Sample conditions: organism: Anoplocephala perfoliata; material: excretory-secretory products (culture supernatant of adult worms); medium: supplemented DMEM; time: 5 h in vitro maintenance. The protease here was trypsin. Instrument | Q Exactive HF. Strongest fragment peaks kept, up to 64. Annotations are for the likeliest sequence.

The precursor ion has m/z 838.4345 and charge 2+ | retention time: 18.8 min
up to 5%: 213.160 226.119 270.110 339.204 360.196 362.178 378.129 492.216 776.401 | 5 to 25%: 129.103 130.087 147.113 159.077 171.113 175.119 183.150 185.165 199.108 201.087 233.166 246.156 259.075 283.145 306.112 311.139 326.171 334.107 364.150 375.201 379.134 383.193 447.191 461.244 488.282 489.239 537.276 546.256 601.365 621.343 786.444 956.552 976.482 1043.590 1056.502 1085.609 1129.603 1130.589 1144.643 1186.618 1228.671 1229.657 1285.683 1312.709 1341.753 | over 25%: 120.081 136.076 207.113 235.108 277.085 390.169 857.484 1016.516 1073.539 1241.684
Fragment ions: y_1 (175.119) | y_2 (246.156) | y_3 (375.201) | y_4 (488.282) | y_5 (601.365) | y_7 (786.444) | y_8 (857.484) | y_9 (956.552) | y_10 (1043.590) | y_11 (1144.643) | y_12 (1241.684) | y_12++ (621.343) | y_13 (1312.709) | b_2 (235.108) | b_3 (364.150) | a_2 (207.113) | imm. Y (136.076)
Best hit: YAEAPTSVANAIIEAR
How sure: almost certain, 99%
Precursor error: -1.9 ppm
Share of listed intensity explained: 34%
Cleavages seen: 13 of 15
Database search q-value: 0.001
Order not fixed by the main ion series: Y1-A2, N10-A11